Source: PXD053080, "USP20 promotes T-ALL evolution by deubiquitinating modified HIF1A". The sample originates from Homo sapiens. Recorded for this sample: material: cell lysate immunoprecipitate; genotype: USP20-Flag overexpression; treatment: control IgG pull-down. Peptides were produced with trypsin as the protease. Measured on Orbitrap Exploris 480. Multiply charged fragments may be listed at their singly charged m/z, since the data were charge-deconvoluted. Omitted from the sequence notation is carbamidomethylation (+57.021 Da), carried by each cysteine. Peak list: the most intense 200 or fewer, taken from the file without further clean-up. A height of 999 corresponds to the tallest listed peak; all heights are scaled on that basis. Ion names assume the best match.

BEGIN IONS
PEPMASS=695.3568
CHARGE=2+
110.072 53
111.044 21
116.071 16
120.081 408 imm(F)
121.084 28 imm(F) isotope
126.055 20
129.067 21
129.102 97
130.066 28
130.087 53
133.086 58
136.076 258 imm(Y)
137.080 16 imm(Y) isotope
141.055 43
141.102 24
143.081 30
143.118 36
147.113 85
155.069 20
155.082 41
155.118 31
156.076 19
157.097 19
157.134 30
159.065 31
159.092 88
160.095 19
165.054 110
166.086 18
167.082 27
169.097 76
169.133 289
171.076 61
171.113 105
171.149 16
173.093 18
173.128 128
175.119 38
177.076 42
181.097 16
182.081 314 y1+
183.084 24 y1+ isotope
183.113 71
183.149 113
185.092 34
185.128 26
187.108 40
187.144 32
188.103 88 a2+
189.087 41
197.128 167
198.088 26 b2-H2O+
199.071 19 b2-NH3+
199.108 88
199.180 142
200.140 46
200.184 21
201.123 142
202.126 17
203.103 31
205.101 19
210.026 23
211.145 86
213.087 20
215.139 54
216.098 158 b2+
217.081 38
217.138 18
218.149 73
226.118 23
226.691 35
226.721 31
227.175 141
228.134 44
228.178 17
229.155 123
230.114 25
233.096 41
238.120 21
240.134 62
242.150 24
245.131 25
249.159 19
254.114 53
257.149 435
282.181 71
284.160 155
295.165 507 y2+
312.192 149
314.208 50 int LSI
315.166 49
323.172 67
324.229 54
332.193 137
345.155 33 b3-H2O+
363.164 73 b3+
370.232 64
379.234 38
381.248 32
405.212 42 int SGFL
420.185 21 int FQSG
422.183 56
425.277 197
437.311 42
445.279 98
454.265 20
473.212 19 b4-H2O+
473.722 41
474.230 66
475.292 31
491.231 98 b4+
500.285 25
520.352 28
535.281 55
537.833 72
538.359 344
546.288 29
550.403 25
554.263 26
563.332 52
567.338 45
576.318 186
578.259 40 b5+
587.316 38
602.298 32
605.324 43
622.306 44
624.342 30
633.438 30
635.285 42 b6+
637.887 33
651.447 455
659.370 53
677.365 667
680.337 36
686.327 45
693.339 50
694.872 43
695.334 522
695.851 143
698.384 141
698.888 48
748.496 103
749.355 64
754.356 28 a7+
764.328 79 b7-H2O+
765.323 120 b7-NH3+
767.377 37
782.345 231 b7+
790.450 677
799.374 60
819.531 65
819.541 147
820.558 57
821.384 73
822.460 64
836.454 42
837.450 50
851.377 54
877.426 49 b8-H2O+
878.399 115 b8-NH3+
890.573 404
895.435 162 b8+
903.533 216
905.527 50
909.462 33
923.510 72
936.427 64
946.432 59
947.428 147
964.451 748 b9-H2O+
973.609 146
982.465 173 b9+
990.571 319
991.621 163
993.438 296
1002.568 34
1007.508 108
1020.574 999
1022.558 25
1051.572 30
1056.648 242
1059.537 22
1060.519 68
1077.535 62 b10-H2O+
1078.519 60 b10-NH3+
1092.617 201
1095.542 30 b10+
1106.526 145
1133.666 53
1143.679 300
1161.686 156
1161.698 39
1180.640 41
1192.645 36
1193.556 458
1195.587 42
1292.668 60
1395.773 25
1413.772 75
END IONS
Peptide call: NTFQSGFLSILY (very strong)
PTMs: none | Formula: C66H96N14O19 | Theoretical neutral mass: 1388.6976 Da | Precursor mass error: +1.0 ppm | Intensity explained: 21% | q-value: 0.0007 | Taxon: Homo sapiens | Precursor neutral mass: 1388.699 Da | Cleavage: one end was not made by the enzyme